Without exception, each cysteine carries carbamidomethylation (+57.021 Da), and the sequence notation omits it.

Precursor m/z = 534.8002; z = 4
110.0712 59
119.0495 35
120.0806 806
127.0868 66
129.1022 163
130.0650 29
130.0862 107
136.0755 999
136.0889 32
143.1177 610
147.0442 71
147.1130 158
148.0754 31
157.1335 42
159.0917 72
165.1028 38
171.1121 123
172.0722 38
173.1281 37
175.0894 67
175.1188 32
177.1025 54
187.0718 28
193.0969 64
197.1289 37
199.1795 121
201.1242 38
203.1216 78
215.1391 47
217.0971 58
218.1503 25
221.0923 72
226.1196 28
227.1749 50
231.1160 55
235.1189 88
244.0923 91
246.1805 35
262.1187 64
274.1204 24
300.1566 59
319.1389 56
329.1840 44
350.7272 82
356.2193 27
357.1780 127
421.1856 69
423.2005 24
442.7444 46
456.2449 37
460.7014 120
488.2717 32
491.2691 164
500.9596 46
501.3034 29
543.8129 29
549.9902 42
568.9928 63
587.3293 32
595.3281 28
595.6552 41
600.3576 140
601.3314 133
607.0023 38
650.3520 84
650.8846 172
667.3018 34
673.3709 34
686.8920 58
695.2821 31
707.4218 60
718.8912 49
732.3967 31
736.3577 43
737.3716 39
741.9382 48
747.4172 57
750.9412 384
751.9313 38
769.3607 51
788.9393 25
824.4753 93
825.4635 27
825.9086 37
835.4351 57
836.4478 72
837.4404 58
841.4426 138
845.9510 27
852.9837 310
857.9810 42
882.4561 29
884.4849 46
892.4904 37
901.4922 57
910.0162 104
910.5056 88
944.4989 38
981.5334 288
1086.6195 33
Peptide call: GIFNGFSITLK[Methyl]EDGVRGLAK
Probability correct: 80%
Alternatives: something else (prob. 20%)
Peak labels:
* 120.0806 = immonium F
* 143.1177 = a2
* 750.9412 = y14++
* 852.9837 = y16++
* 650.8846 = y12++
* 129.1022 = y1-H2O
* 147.1130 = y1
* 600.3576 = y11++
* 171.1121 = b2
* 130.0862 = y1-NH3
* 910.0162 = y17++
* 824.4753 = y15++
* 350.7272 = y7++
* 262.1187 = internal FN
* 568.9928 = y16+++
* 707.4218 = y13++
* 901.4922 = y17-NH3++
* 319.1389 = internal FNG
* 741.9382 = y14-H2O++
* 215.1391 = internal IT
* 500.9596 = y14+++
* 549.9902 = y15+++
* 201.1242 = y2-NH3
* 607.0023 = y17+++
* 944.4989 = y9
* 172.0722 = internal NG
* 197.1289 = internal IT-H2O
* 1086.6195 = y10
* 543.8129 = y10++
* 218.1503 = y2

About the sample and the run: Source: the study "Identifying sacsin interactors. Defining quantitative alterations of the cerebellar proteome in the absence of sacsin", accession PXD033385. Organisms in this study: Homo sapiens and Mus musculus. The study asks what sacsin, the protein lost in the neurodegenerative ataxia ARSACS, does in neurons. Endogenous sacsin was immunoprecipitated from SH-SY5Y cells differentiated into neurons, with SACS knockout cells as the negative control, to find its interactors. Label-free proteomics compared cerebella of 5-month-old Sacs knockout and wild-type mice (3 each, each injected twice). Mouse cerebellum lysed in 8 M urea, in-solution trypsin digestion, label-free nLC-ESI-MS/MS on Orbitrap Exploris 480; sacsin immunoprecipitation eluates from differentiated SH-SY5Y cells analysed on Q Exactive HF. Experimental condition: strain: C57BL/6; material: cerebellum; genotype: wild type; extract: whole tissue lysate (8 M urea); method: Orbitrap Exploris 480. Enzymatic digestion was performed using trypsin. Fragmentation was done with HCD.